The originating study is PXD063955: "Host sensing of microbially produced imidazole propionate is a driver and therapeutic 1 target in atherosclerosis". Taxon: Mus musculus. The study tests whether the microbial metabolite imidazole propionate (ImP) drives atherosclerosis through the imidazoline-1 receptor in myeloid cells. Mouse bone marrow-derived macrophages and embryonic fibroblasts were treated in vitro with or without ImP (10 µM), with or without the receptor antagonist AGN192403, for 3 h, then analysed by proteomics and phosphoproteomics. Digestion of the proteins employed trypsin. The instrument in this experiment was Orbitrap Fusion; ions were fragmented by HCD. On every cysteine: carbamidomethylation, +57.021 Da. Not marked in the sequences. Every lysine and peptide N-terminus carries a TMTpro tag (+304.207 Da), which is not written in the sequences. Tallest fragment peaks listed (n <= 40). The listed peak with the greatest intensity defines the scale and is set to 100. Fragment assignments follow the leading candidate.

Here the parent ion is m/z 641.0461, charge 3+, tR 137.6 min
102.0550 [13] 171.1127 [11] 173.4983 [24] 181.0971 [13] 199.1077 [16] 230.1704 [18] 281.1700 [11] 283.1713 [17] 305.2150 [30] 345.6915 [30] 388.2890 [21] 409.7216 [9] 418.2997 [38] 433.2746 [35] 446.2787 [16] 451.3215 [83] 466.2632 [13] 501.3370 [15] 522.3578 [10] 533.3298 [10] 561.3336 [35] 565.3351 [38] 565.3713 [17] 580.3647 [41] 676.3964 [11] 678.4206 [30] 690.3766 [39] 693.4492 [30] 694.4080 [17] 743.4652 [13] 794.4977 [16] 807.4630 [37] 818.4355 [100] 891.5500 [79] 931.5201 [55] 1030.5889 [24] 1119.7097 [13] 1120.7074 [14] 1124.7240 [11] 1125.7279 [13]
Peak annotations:
- immonium E, 102.06
- internal-PT-28, 171.11
- internal-PT-18, 181.10
- internal-PT, 199.11
- cleaved tag, 305.22
- b1, 433.27
- y5^2, 446.28
- y1, 451.32
- b2, 561.33
- y2, 580.36
- b3, 690.38
- y3, 693.45
- y4, 794.50
- b4, 818.44
- y5, 891.55
- b5, 931.52
- b6, 1030.59
Top hit: QQEQLVPTLEK (99%)
Modified residues: only the fixed ones
Molecular formula: C73[13C]14H147N17[15N]4O26
Monoisotopic mass: 1920.1177 Da
Mass error: -0.7 ppm
Explained intensity: 60%
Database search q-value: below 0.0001
Source protein: Fatty acid synthase (Fasn, P19096)
Location: 1107-1117
Species: Mus musculus
Order not shown by the fragments: none